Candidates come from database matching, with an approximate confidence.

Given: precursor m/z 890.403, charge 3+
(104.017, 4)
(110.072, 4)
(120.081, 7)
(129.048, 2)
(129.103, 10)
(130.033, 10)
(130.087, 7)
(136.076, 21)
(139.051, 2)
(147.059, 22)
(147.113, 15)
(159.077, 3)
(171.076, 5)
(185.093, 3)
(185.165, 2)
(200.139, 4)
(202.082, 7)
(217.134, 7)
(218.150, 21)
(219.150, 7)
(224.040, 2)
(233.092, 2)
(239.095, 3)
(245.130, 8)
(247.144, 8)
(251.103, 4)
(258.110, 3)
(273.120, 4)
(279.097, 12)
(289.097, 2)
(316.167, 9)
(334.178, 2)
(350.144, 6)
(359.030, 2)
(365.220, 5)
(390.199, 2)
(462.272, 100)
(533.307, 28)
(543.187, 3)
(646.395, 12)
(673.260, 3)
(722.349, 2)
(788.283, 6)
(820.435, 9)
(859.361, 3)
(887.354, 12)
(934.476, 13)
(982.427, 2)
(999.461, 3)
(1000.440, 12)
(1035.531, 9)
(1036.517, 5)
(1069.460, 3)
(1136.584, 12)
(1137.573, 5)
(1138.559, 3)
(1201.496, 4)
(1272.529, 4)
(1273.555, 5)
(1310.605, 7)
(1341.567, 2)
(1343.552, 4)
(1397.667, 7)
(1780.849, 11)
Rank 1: YDAAN[+0.9840]HDVISNASC[+71.0371]TTNC[+71.0371]LAPFAK (0.85) / none of these (0.15)
Source protein: Glyceraldehyde-3-phosphate dehydrogenase 1 (gapA, P09124)
Location: 139-162
Measured neutral mass: 2668.187 Da
Peak identities: 147.113: y1, 218.150: y2, 365.220: y3, 462.272: y4, 533.307: y5, 646.395: y6, 820.435: y7, 934.476: y8, 1035.531: y9, 1136.584: y10, 1310.605: y11, 1397.667: y12, 279.097: b2, 673.260: b6, 788.283: b7, 887.354: b8, 1000.440: b9, 1201.496: b11, 1272.529: b12, 129.103: y1-H2O, 130.087: y1-NH3, 200.139: y2-H2O, 982.427: b9-H2O, 1069.460: b10-H2O, 1341.567: b13-H2O, 859.361: b16-H2O++, 251.103: a2, 159.077: int AS, 202.082: int SN, 217.134: int PF-CO, 245.130: int PF, 258.110: int DAA, 273.120: int SNA, 289.097: int NC[+71.0371], 316.167: int APF, 110.072: imm(H), 120.081: imm(F), 136.076: imm(Y)

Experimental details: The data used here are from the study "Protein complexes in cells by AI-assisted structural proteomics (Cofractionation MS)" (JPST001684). The sample comes from Bacillus subtilis subsp. subtilis str. 168. The sample: strain: 168. The peptides result from digestion with trypsin. The experiment used Q Exactive as its mass spectrometer.